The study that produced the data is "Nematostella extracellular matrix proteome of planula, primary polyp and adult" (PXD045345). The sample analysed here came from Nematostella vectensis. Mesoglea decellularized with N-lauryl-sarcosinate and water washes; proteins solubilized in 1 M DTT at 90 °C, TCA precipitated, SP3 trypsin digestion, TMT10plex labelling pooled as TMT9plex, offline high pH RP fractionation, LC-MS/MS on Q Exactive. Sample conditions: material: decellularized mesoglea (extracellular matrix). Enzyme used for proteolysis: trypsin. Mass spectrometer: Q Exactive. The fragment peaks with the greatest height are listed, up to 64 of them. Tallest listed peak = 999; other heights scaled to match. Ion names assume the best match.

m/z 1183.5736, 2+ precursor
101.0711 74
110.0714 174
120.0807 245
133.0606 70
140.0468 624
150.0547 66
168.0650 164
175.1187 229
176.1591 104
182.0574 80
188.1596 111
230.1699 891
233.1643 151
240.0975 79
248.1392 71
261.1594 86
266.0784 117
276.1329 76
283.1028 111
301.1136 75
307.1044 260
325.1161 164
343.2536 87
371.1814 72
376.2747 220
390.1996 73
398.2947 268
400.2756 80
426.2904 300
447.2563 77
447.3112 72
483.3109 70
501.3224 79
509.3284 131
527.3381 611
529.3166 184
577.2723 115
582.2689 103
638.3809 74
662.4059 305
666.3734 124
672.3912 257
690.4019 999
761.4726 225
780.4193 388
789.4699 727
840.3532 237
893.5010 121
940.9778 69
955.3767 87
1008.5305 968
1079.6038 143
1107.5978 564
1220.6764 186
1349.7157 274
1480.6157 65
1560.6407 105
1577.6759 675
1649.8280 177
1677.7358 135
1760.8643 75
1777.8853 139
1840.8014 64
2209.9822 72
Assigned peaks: 120.0807 imm. F, 175.1187 y1, 230.1699 cleaved tag, 398.2947 a2, 426.2904 b2, 509.3284 b3-H2O, 527.3381 b3, 582.2689 y4, 662.4059 a4, 672.3912 b4-H2O, 690.4019 b4, 761.4726 a5, 789.4699 b5, 840.3532 y6, 955.3767 y7, 1480.6157 y12, 1560.6407 y13-NH3, 1577.6759 y13
Hits:
- [TMT6plex]-PVTYVPPTPTEDEEEMFR - 99%
Theoretical neutral mass: 2365.1351 Da; Mass error: -1.0 ppm; Intensity explained: 47%; Cleavages seen: 9 of 17; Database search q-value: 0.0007; Protein: RNA helicase (NEMVEDRAFT_v1g782, A7T8H9); Location: 176-193; Stretches of unproven order: P1-V2, P7-E11, E15-F17